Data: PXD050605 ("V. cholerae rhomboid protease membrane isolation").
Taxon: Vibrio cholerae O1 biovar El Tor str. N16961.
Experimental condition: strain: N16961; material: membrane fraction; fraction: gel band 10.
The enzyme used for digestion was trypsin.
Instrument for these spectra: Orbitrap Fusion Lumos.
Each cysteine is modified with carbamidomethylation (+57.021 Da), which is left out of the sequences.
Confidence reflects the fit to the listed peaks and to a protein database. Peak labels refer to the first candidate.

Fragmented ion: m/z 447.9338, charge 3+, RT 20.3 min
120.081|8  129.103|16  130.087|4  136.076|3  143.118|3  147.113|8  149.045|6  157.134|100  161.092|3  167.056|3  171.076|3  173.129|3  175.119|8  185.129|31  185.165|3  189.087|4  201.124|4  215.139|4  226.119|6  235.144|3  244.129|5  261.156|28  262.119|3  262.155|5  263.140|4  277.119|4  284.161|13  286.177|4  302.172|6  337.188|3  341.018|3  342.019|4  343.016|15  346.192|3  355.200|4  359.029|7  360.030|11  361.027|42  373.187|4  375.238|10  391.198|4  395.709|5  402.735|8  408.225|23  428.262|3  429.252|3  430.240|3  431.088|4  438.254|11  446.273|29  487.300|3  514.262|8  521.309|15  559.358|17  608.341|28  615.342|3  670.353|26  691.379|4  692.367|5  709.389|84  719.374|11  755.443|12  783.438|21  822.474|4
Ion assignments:
175.119  y1 +R
375.238  y3 +TV
446.273  y4 +A
559.358  y5 +L
514.262  b4
670.353  b6 +VG
783.438  b7 +L
428.262  y4-H2O
755.443  a7
Peptide: LREDVGLLATVR (confident, 99%)
Mods: none
Molecular formula: C58H104N18O18
Monoisotopic mass: 1340.7776 Da
Precursor error: +1.5 ppm
Bonds covered: 6 of 11
Protein match: Probable D-methionine-binding lipoprotein MetQ (metQ, Q9KTJ7)
Species: Vibrio cholerae
Precursor neutral mass: 1340.780 Da
Residues the ladder does not order: L1-D4, V5-G6, T10-V11
Further peaks fit a co-eluting peptide: ALTSLFNK, 2+, precursor 447.26. Ions: y1 147.113, b2 185.129, y2 261.156, b3 286.177, y3 408.225, y4 521.309, y5 608.341, y6 709.389, y7 822.474